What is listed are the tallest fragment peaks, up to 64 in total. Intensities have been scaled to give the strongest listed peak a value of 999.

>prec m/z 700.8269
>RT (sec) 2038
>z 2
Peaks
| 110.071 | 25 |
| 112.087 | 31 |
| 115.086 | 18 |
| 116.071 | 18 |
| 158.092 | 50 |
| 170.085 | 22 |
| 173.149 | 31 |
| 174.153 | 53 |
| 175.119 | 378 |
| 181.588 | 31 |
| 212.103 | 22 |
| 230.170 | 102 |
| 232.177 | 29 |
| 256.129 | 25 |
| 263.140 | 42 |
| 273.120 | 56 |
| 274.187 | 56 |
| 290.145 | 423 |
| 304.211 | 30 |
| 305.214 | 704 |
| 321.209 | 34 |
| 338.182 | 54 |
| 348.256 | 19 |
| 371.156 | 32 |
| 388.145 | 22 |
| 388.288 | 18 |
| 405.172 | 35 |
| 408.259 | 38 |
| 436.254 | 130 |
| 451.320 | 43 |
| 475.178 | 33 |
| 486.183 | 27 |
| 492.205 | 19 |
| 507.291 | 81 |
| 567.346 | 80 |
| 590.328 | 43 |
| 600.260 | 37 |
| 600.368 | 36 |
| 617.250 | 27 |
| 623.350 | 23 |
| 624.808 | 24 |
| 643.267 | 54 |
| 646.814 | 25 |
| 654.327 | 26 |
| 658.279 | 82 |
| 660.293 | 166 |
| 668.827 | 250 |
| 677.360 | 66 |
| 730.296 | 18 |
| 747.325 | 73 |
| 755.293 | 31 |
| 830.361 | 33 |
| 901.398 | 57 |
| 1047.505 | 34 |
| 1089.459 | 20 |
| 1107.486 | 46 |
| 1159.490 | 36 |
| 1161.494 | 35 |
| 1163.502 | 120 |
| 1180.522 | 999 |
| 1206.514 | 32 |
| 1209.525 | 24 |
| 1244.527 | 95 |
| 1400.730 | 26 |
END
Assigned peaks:
mz,ion
112.087,immonium R-NH3
158.092,y1-NH3
175.119,y1
256.129,int(SPA)
273.120,y2-NH3
290.145,y2
305.214,intact tag
371.156,int(PASD)
388.145,y3-NH3
405.172,y3
408.259,a1
436.254,b1
475.178,y4-NH3
486.183,int(PASDD)
492.205,y4
507.291,b2
590.328,b3-CH4SO
643.267,y6-NH3
654.327,b3
660.293,y6
668.827,p-CH4SO^2+
677.360,b4-CH4SO
730.296,y7-NH3
747.325,y7
830.361,y8-CH4SO
901.398,y9-CH4SO
1047.505,b8-CH4SO
Candidates, best first:
- [+304.2071]-MAM[+15.9949]SPASDDR	99%
PTMs: a TMTpro tag on the N-terminus and oxidation on M3
Molecular formula: C49[13C]7H94N14[15N]2O21S2
Monoisotopic mass: 1399.6396 Da
Bonds covered: 8 of 9
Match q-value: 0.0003
Organism: Mus musculus
Residues whose order the peaks leave open: P5-A6

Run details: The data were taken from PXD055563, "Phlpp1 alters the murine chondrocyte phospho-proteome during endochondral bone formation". Sample from Mus musculus. The sample: material: chondrocytes; extract: total protein (unenriched); fraction: 06. For digestion, trypsin was used. Data were collected on Orbitrap Fusion Lumos.